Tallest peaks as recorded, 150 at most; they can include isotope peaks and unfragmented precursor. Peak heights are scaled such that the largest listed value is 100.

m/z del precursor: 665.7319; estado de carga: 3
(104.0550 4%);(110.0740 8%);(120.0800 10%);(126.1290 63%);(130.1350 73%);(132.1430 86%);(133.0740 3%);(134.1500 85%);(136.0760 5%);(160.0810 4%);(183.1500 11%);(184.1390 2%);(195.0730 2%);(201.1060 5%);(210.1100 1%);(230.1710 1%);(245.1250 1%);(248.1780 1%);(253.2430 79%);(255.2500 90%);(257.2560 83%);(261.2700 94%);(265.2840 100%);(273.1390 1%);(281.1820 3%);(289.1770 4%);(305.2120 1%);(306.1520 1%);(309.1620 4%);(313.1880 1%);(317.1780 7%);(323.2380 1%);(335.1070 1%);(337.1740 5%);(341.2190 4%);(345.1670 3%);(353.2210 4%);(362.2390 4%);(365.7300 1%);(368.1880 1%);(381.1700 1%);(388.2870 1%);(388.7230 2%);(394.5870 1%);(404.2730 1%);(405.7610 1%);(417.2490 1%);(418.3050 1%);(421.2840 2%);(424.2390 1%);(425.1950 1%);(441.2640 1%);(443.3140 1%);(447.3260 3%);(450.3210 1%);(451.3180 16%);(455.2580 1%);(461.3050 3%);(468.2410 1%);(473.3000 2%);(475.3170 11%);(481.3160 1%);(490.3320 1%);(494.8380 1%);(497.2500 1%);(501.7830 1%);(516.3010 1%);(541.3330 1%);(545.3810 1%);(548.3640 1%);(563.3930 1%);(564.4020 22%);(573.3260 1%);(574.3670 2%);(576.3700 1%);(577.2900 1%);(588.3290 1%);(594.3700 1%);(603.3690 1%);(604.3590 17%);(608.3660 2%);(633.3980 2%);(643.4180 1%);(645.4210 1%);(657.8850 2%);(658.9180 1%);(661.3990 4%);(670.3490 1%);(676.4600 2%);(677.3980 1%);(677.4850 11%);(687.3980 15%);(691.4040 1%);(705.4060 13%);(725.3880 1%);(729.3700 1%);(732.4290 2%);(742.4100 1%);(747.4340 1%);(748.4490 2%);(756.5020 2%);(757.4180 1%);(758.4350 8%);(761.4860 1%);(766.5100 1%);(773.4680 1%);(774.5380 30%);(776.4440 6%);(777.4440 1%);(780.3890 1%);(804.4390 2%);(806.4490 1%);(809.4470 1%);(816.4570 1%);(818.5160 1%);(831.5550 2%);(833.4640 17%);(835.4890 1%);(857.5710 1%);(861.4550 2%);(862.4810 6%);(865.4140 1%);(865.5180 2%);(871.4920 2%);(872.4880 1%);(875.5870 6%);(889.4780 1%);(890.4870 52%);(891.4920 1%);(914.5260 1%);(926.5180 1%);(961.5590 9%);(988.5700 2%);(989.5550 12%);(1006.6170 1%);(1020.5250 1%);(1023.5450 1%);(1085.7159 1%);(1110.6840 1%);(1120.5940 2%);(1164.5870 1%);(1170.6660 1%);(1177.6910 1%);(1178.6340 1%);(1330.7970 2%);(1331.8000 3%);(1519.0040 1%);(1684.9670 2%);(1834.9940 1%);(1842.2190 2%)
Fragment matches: 126.1290 reporter, 130.1350 reporter, 132.1430 reporter, 134.1500 reporter, 305.2120 whole tag, 447.3260 a2, 451.3180 y1, 475.3170 b2, 564.4020 y2, 576.3700 a3, 604.3590 b3, 677.4850 y3, 687.3980 b4-H2O, 705.4060 b4, 748.4490 a5, 758.4350 b5-H2O, 774.5380 y4, 776.4440 b5, 777.4440 b5 isotope, 833.4640 b6, 857.5710 y5-H2O, 875.5870 y5, 890.4870 b7, 891.4920 b7 isotope, 961.5590 a8, 989.5550 b8, 1006.6170 y6, 1120.5940 b9
ID: (+304.21)-GIETAGGVMTPLIK(+304.21)
Reliability: 99%
Lower-ranked matches: n/a
Mods: a TMTpro tag on the N-terminus and a TMTpro tag on K14
Chemical formula: C77[13C]14H157N17[15N]4O25S
Backbone bonds with an ion: 12 of 13
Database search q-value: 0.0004
Measured neutral mass: 1994.174 Da
Residues whose order the peaks leave open: G1-I2

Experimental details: Biological source: Cricetulus griseus. Conditions of this sample: run type: fraction series; strain: CHO-K1 GS; material: cells; extract: tryptic peptides, high pH reversed-phase fraction; fraction: fraction 4. Proteins were digested with trypsin. Spectrometer: timsTOF Pro.